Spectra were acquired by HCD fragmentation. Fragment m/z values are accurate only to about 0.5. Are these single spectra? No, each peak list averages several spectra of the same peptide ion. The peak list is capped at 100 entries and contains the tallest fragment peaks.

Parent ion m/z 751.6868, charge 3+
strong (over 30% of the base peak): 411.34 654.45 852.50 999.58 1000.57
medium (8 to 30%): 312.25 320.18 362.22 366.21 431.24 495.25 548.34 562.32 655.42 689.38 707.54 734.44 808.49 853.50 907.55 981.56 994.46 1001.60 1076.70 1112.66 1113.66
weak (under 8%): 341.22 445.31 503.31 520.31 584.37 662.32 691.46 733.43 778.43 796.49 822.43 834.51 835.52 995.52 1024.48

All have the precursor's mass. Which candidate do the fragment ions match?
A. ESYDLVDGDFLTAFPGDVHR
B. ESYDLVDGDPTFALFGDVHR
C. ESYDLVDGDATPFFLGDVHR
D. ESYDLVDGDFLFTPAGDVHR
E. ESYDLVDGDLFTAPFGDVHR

D (ESYDLVDGDFLFTPAGDVHR).

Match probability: 99%
Fragment annotation:
y2 312.25
y3 411.34
y6 654.45
y8 852.50
y9 999.58
y10 1112.66
b4 495.25
b7 822.43
b9 994.46
y7-H2O 733.43
y7-NH3 734.44
y8-H2O 834.51
y9-H2O 981.56
b3-H2O 362.22
b6-H2O 689.38
b10-H2O 2+ 562.32
b6 or y13-H2O 2+ 707.54
y6 M+1 655.42
y8 M+1 853.50
b9 M+1 995.52
y9 M+1 1000.57
y10 M+1 1113.66